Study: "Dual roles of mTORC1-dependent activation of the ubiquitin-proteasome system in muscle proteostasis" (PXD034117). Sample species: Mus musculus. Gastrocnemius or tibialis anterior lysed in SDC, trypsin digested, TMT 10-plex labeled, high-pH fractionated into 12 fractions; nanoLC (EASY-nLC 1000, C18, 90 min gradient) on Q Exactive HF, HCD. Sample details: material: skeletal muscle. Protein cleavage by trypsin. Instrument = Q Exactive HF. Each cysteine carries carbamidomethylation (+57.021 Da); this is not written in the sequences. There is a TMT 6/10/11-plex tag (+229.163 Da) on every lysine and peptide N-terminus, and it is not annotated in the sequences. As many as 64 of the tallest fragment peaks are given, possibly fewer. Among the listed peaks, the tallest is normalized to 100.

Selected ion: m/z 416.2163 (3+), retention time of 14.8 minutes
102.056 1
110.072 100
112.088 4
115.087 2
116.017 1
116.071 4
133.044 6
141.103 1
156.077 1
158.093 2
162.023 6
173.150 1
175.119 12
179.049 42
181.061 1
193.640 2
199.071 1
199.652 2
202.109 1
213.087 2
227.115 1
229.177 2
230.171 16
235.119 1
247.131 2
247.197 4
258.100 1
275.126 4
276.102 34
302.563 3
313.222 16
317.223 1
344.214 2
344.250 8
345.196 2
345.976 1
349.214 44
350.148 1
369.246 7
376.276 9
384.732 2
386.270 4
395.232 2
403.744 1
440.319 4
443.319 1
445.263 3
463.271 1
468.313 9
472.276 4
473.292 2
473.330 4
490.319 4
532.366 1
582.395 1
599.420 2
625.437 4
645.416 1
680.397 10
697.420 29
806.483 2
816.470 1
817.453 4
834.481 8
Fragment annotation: {"110.07": "immonium H", "112.09": "immonium R-17", "133.04": "immonium C(cam)", "179.05": "y1", "193.64": "b1^2", "213.09": "int(PD)", "230.17": "intact tag", "235.12": "int(HP)", "247.13": "int(HH-28)", "275.13": "int(HH)", "276.10": "y2", "349.21": "b4^2", "350.15": "int(PDH)", "386.27": "b1", "468.31": "b2-17", "582.40": "b3", "680.40": "b4-17", "697.42": "b4", "806.48": "a5", "816.47": "b5-18", "817.45": "b5-17", "834.48": "b5"}
Proposed peptide: RVPDHHPC - secure
Modifications: only the fixed ones
Precursor error: +2.5 ppm
Matched intensity: 71%
Protein: T-complex protein 1 subunit beta (Cct2, P80314)
Position in protein: 528-535
Organism: Mus musculus